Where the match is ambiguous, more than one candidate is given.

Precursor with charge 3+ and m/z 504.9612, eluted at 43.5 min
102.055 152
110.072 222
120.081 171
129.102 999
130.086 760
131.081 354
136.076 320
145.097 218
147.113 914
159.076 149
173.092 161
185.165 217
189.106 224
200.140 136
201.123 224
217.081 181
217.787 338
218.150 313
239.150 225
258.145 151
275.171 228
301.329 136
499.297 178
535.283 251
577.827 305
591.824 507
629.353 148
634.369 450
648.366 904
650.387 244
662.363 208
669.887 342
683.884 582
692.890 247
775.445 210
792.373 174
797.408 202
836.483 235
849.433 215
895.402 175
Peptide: VRPIERCQSILAK
Certainty: 90%
Intensity explained: 49%
Cleavages seen: 5 of 12
Species: Mus musculus
Precursor neutral mass: 1511.862 Da
Fragment assignments:
ion	m/z
y1-18	129.102
y1	147.113
b11^2+	648.366
y1-17	130.086
b12^2+	683.884
b10^2+	591.824
y2	218.150
b9^2+	535.283
b2-17	239.150
y2-17	201.123
imm. E	102.055
y11^2+	629.353
y2-18	200.140

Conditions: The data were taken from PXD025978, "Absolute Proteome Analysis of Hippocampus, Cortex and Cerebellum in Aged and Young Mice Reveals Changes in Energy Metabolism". The sample was taken from Mus musculus. The sample: strain: C57BL/10J; extract: SDS lysate, MED FASP LysC and trypsin digest. Protease for the digest: trypsin. MS2 spectra: HCD, acquired on Q Exactive HF.